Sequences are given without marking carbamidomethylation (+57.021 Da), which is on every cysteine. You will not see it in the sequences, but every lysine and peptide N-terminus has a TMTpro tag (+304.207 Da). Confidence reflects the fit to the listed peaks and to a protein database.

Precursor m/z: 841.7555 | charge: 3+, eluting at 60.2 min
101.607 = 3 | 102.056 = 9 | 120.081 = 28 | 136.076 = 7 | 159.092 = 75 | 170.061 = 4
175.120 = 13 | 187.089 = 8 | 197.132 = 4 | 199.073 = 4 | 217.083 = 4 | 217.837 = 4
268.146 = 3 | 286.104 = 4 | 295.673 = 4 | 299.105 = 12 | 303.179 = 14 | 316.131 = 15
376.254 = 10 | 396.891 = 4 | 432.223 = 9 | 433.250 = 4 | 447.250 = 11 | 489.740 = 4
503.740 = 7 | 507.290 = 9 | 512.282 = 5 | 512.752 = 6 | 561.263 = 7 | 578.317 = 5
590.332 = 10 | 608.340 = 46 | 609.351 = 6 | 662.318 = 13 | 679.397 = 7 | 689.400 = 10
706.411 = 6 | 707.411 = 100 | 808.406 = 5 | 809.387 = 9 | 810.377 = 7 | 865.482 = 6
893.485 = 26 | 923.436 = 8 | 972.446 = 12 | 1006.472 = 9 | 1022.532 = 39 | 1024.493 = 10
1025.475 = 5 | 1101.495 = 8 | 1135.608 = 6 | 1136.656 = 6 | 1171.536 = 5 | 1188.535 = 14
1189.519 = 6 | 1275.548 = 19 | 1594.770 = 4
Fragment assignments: 175.120 (y1 +R) | 303.179 (y2 +Q) | 432.223 (y3 +E) | 561.263 (y4 +E) | 662.318 (y5 +T) | 809.387 (y6 +F) | 972.446 (y7 +Y) | 1101.495 (y8 +E) | 1188.535 (y9 +S) | 1275.548 (y10 +S) | 376.254 (b1 +A) | 507.290 (b2 +M) | 608.340 (b3 +T) | 707.411 (b4 +V) | 893.485 (b5 +W) | 1022.532 (b6 +E) | 1135.608 (b7 +L) | 590.332 (b3-18) | 689.400 (b4-18) | 199.073 (int SE-18) | 217.083 (int SE) | 316.131 (int WE) | 102.056 (immonium E) | 120.081 (immonium F) | 136.076 (immonium Y) | 159.092 (immonium W)
Hits:
  AMTVWELISSEYFTEEQR, probability 0.99
Mods: only the fixed ones
Elemental formula: C107[13C]7H172N24[15N]2O36S
Calculated mass: 2522.2324 Da
Precursor error: +4.9 ppm
Share of listed intensity explained: 74%
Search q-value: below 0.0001
Protein match: Plectin (Plec, Q9QXS1)

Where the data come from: Species of origin: Mus musculus. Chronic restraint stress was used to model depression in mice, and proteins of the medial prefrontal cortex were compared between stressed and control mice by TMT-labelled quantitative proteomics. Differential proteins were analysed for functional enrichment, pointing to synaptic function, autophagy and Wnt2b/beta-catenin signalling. Recorded for this sample: material: medial prefrontal cortex. Proteolysis was carried out with trypsin. MS instrument: Orbitrap Fusion Lumos.